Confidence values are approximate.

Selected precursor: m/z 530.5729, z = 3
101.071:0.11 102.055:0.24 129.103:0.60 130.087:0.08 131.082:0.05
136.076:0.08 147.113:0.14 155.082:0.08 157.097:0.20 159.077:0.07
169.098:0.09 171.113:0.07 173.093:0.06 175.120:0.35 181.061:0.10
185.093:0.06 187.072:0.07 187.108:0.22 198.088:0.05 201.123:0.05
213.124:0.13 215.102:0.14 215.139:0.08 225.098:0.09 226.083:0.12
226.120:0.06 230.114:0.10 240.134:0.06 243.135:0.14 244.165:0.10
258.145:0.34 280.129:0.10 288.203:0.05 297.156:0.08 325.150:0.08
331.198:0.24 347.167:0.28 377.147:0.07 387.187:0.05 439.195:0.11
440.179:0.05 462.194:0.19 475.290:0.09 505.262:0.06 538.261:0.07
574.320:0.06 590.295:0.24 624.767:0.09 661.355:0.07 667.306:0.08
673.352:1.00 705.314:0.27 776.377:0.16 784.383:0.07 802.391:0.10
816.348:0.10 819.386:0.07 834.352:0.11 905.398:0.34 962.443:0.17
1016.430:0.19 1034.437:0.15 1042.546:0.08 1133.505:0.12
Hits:
- QNVDVEAEDKDGDR [99%]
PTMs: none
Chemical formula: C62H100N20O29
Intensity explained: 37%
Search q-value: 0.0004
Organism: Homo sapiens
Peak assignments:
a1: 101.071
immonium E: 102.055
y1: 175.120
b2-H2O: 225.098
b2-NH3: 226.083
b3-NH3: 325.150
y3: 347.167
b4-H2O: 439.195
b4-NH3: 440.179
y4: 462.194
b5-H2O: 538.261
y5: 590.295
y11 2+: 624.767
b6-H2O: 667.306
y6: 705.314
y7-H2O: 816.348
y7: 834.352
y8: 905.398
y9-H2O: 1016.430
y9: 1034.437
y10: 1133.505

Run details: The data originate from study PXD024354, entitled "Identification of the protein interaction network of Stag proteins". Sample: Homo sapiens. Sample conditions: strain: HCT116 RAD21-mAID-mClover OsTIR1; material: chromatin-bound protein immunoprecipitate. Proteins were subjected to digestion with trypsin. Instrument used: Q Exactive. Note that fragments of known charge are reported as if singly charged.